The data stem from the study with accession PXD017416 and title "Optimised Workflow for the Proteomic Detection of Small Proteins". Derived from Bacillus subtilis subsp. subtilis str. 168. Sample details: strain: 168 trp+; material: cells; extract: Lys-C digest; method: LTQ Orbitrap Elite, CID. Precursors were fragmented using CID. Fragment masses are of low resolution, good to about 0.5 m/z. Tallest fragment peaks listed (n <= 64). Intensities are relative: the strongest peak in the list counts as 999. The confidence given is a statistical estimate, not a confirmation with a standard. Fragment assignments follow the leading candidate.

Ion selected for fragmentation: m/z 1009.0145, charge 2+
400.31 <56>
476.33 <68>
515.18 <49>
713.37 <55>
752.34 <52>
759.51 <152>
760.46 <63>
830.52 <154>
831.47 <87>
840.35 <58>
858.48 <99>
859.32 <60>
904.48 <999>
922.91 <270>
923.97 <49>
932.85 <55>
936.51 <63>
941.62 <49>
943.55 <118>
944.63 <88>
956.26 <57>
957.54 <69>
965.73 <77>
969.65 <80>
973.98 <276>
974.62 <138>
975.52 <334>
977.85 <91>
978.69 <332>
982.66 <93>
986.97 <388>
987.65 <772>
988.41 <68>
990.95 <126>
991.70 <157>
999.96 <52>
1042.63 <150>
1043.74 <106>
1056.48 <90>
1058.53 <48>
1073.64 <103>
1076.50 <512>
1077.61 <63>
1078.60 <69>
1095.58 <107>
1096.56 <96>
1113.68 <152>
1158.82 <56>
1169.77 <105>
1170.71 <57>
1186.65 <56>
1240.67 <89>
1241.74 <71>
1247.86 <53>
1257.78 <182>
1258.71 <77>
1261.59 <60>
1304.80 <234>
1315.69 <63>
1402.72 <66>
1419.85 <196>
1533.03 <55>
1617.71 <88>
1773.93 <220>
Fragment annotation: 400.31 y4, 904.48 y8, 975.52 y9, 1076.50 y10, 1304.80 y12, 1419.85 y13, 713.37 b7, 941.62 b9, 1042.63 b10, 1113.68 b11, 1617.71 b15, 1773.93 b17, 957.54 y9-H2O, 1058.53 y10-H2O, 1402.72 y13-NH3, 1095.58 b11-H2O, 1043.74 b10 13C, 1077.61 y10 13C
Shortlist:
#1 VNVATIDGK(carb)TAPEYDGVPK | 90%
Modifications: carbamylation on K9
Molecular formula: C88H141N23O31
Monoisotopic mass: 2016.0164 Da
Cleavages seen: 7 of 18
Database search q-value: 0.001
Species: Bacillus subtilis
Order taken from the database: V1-I6, G8-K9, P12-D15, G16-V17, P18-K19